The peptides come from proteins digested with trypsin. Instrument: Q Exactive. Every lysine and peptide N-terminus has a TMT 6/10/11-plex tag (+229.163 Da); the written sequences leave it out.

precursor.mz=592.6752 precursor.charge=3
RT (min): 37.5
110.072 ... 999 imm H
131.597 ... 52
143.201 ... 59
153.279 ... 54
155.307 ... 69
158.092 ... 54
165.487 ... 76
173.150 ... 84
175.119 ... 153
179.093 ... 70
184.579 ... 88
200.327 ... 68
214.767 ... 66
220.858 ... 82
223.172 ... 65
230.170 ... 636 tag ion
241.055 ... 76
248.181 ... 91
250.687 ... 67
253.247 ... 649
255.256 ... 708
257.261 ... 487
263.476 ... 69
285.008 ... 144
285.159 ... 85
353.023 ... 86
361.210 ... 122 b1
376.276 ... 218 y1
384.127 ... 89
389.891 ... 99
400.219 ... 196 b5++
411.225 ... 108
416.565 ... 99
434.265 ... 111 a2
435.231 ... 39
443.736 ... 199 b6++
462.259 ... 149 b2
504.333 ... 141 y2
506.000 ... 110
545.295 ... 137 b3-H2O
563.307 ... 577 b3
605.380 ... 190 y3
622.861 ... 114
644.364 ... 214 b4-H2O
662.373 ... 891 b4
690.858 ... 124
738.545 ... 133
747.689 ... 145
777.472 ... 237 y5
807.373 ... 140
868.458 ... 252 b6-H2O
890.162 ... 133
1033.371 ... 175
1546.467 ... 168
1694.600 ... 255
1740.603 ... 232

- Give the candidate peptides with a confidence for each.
  MTTVHSITATQK
Confidence: 99%